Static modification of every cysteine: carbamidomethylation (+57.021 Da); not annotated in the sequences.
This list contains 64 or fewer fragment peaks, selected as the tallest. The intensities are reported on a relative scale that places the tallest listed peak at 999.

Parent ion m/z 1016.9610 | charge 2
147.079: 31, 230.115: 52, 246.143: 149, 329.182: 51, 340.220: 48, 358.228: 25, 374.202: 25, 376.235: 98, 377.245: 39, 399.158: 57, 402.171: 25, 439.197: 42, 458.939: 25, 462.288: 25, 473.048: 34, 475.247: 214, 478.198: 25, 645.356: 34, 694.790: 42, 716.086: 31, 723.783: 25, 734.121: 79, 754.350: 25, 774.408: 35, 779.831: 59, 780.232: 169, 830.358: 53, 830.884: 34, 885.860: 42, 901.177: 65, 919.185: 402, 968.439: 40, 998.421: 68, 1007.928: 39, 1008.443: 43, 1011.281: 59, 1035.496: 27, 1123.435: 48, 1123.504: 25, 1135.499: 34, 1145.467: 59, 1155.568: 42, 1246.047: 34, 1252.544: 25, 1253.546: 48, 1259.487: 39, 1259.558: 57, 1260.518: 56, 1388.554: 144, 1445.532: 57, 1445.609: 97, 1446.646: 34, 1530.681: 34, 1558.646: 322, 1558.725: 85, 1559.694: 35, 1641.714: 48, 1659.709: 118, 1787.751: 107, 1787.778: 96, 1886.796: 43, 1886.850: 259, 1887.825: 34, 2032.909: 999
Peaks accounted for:
  147.079 y1
  246.143 y2
  329.182 int TQV
  374.202 y3
  399.158 b4-H2O
  475.247 y4
  645.356 y6
  694.790 b12++
  754.350 b7
  774.408 y7
  779.831 b14++
  830.358 b15++
  885.860 b16-NH3++
  998.421 b9
  1008.443 p-NH3++
  1035.496 y9
  1145.467 b10
  1388.554 b12
  1445.609 b13
  1558.646 b14
  1641.714 b15-H2O
  1659.709 b15
  1787.778 b16
  1886.850 b17
  2032.909 p
Peptide call: DATEVTHEDFNEGITQVQ
Probability: 0.99
Mods: none
Elemental formula: C85H129N23O35
Calculated monoisotopic mass: 2031.9021 Da
Intensity explained: 58%
Residues whose order the peaks leave open: D1-H7, E8-D9

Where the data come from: Sample details: organism: Physcomitrella patens. The peptides come from proteins digested with trypsin. Instrument = TripleTOF 5600.